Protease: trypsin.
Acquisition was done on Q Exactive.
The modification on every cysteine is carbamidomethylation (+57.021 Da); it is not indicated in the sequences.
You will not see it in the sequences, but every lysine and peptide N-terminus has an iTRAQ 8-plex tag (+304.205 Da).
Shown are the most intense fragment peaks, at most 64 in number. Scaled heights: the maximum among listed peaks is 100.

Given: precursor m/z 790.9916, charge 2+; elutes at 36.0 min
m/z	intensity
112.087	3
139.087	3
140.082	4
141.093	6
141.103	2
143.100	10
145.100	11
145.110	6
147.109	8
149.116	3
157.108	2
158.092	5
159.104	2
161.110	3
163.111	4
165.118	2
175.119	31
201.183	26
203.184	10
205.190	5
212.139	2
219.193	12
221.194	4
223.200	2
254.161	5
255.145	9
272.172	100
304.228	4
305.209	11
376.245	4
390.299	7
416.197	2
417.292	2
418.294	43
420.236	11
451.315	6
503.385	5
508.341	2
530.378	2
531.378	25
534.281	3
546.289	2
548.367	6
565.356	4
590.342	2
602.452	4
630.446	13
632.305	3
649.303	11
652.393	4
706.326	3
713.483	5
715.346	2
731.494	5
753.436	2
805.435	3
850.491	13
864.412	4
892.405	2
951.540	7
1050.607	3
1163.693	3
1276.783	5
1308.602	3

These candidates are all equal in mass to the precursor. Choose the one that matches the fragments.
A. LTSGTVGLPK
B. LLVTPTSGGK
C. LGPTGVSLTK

B (LLVTPTSGGK). A count of matched b and y ions gives 4 for A, 13 for B and 3 for C.

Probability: 0.99
What each peak is: 305.209 [tag ion]; 390.299 [a(1)]; 418.294 [b(1)]; 451.315 [y(1)]; 503.385 [a(2)]; 508.341 [y(2)]; 531.378 [b(2)]; 565.356 [y(3)]; 602.452 [a(3)]; 630.446 [b(3)]; 652.393 [y(4)]; 713.483 [b(4)-H2O]; 731.494 [b(4)]; 753.436 [y(5)]; 850.491 [y(6)]; 951.540 [y(7)]; 1050.607 [y(8)]; 1163.693 [y(9)]